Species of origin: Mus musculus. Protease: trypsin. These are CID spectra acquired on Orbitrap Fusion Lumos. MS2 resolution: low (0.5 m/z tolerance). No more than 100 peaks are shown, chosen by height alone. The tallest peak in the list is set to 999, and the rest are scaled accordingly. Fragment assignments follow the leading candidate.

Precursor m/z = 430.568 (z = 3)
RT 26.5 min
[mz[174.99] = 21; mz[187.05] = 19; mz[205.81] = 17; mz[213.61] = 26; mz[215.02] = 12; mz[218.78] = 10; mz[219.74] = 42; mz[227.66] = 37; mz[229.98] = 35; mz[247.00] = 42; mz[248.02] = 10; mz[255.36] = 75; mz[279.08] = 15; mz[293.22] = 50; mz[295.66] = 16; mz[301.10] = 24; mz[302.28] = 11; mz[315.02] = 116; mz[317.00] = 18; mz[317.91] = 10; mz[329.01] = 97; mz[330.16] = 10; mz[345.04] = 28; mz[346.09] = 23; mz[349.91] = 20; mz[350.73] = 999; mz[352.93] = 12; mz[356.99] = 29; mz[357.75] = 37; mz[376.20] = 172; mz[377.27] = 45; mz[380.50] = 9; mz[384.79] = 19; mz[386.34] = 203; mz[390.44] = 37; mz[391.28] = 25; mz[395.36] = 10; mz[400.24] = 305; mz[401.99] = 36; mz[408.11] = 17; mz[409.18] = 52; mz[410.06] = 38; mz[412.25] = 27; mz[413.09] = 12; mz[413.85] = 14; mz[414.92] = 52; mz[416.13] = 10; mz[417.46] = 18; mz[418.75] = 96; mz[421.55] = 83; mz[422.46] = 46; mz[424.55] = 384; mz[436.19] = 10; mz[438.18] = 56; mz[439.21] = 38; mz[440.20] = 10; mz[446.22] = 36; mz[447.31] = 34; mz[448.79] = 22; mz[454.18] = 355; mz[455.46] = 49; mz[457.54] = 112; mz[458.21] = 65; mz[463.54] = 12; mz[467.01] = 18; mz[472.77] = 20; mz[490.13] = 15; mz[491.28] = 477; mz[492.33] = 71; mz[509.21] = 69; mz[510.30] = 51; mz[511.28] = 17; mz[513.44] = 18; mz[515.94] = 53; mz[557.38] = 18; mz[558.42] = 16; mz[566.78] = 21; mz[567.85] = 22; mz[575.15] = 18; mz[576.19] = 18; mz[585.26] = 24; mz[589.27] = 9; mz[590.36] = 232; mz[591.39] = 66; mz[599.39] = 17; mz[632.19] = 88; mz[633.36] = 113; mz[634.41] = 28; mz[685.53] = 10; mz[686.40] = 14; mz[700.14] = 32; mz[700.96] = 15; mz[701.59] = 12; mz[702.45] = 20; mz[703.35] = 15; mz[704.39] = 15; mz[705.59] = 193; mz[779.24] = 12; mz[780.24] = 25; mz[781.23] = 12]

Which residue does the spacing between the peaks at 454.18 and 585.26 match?
The separation is 131.08, consistent with methionine (M) at residue mass 131.04.

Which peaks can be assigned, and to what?
- 376.20: y1
- 491.28: y2
- 590.36: y3
- 705.59: y4
- 418.75: y5(2+)
- 454.18: b2
- 585.26: b3
- 350.73: b4(2+)
- 400.24: b5(2+)
- 457.54: b6(2+)
- 424.55: precursor-H2O(3+)
- 377.27: y1 13C
- 492.33: y2 13C
- 591.39: y3 13C

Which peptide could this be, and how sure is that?
[+229.1629]-SHMDVDK[+229.1629], 98%